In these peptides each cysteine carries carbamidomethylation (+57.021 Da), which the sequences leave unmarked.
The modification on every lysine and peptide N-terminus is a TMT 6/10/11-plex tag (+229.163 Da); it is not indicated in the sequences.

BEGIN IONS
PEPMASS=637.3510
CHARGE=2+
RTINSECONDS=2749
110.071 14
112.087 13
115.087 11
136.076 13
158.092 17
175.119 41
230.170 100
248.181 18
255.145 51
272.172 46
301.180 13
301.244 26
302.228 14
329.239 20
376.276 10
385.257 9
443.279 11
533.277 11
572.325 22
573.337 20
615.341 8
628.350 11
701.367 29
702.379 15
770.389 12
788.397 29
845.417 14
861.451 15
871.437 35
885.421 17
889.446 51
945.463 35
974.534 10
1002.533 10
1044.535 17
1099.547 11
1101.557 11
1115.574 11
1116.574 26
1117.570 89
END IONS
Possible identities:
#1 VNEESTIPR (confidence 0.99)
Calculated mass: 1272.6877 Da
Error: -0.2 ppm
Share of listed intensity explained: 67%
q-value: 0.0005
Taxon: Homo sapiens
Neutral mass: 1272.687 Da
Order not fixed by the main ion series: none
Fragment assignments:
112.087	R-NH3 immonium
158.092	y1-NH3
175.119	y1
230.170	cleaved tag
255.145	y2-NH3
272.172	y2
301.244	a1
329.239	b1
385.257	y3
443.279	b2
572.325	b3
573.337	y5
628.350	p-H2O++
701.367	b4
702.379	y6
770.389	b5-H2O
788.397	b5
861.451	a6
871.437	b6-H2O
889.446	b6
945.463	y8
974.534	a7
1002.533	b7

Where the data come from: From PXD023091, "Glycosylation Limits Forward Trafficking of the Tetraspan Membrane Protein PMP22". The specimen is from Homo sapiens. The proteins were cleaved with trypsin. The data were collected using HCD fragmentation.